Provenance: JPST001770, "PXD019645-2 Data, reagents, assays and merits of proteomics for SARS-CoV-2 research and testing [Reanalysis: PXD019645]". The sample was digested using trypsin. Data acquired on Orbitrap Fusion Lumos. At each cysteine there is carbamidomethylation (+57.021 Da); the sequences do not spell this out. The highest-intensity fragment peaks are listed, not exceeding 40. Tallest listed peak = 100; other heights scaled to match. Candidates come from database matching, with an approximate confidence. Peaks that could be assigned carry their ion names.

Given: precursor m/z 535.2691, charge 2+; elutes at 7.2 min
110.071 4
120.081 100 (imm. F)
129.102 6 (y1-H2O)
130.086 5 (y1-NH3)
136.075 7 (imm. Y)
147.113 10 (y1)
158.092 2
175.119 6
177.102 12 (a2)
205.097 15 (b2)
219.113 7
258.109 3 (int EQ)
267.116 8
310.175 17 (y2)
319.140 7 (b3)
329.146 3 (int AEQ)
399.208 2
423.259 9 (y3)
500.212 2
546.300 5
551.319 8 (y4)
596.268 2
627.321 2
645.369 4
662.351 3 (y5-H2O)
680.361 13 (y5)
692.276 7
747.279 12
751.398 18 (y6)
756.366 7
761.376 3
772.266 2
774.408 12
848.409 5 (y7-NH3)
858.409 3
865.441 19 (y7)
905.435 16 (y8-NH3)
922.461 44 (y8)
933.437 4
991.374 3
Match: FGNAEQLYK
Chance of being right: 99%
Formula: C49H72N12O15
Calculated mass: 1068.5240 Da
Precursor error: -0.3 ppm
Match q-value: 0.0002
Order not shown by the fragments: none